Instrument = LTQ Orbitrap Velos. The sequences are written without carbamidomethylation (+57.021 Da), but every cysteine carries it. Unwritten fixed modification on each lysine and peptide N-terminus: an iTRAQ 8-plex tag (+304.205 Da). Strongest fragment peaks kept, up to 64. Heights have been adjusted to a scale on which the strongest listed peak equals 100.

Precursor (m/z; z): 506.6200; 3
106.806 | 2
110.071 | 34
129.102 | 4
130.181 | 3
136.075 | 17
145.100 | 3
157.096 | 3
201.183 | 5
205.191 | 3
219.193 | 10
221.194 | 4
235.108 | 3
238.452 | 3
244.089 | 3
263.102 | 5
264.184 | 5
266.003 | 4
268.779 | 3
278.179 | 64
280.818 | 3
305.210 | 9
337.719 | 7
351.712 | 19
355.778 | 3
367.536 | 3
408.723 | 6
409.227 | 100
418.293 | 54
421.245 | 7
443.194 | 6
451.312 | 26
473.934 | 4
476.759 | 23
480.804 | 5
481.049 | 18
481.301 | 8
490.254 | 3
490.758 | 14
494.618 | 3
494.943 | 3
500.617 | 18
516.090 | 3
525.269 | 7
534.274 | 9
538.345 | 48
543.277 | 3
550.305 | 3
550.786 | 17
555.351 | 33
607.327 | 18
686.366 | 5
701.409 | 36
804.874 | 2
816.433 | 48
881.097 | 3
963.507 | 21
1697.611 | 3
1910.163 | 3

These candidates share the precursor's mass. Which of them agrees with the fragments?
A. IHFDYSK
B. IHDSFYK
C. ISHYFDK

IHFDYSK, option A. How many b and y ions does each candidate match? 14 for A, 7 for B and 5 for C.

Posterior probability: 0.99
Annotation:
- 451.31: y1
- 538.35: y2
- 701.41: y3
- 816.43: y4
- 408.72: y4^2
- 963.51: y5
- 550.79: y6^2
- 418.29: b1
- 555.35: b2
- 278.18: b2^2
- 351.71: b3^2
- 409.23: b4^2
- 490.76: b5^2
- 534.27: b6^2
- 525.27: b6-18^2
- 500.62: p-18^3
- 235.11: FD-28 internal
- 263.10: FD internal
- 110.07: Imm-H
- 136.08: Imm-Y
- 305.21: tag ion